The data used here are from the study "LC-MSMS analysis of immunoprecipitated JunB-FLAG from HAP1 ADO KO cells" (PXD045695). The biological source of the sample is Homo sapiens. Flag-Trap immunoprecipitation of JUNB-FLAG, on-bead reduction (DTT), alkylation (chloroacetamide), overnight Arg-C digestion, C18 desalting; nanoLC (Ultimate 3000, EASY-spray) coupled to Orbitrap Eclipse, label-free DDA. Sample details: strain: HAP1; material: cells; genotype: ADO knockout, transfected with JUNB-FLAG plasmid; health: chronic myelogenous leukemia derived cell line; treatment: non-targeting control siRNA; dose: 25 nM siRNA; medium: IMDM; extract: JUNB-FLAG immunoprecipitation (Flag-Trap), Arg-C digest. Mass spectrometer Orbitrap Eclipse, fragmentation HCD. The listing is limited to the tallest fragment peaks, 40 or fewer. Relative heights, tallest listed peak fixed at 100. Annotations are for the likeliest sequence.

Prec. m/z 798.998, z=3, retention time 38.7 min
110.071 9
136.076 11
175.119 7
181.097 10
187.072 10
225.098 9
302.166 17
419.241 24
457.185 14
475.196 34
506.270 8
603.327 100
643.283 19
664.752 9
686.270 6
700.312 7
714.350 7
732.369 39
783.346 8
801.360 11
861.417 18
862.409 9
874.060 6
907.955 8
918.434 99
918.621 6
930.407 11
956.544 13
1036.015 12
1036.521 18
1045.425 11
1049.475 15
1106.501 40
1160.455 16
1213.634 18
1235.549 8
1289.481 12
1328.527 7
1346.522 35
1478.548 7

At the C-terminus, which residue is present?
It is arginine (R).

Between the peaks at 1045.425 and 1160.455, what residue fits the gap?
The gap amounts to 115.030; the matching residue is aspartate (D) at residue mass 115.027.

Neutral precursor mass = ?
2393.972 Da, which is the difference m/z − 1.00728 multiplied by 3.

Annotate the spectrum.
175.119: y1 +R; 419.241: y3 +PF; 506.270: y4 +S; 603.327: y5 +P; 302.166: y5++; 732.369: y6 +E; 861.417: y7 +E; 918.434: y8 +G; 1049.475: y9 +M; 1106.501: y10 +G; 1235.549: y11 +E; 225.098: b2 +HS; 475.196: b4 +SY; 643.283: b6 +PA; 700.312: b7 +G; 801.360: b8 +T; 930.407: b9 +E; 1045.425: b10 +D; 1160.455: b11 +D; 1289.481: b12 +E; 1346.522: b13 +G; 714.350: y6-H2O; 457.185: b4-H2O; 783.346: b8-H2O; 1328.527: b13-H2O; 664.752: b13-H2O++; 187.072: EG internal; 110.071: imm. H; 136.076: imm. Y

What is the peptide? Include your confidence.
HSSYPAGTEDDEGMGEEPSPFR [confident, 99%]

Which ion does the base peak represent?
You are looking at y5 at m/z 603.327, which corresponds to the last 5 residues (PSPFR), charge 1+.

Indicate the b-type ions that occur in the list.
b2, b4, b6, b7, b8, b9, b10, b11, b12 and b13.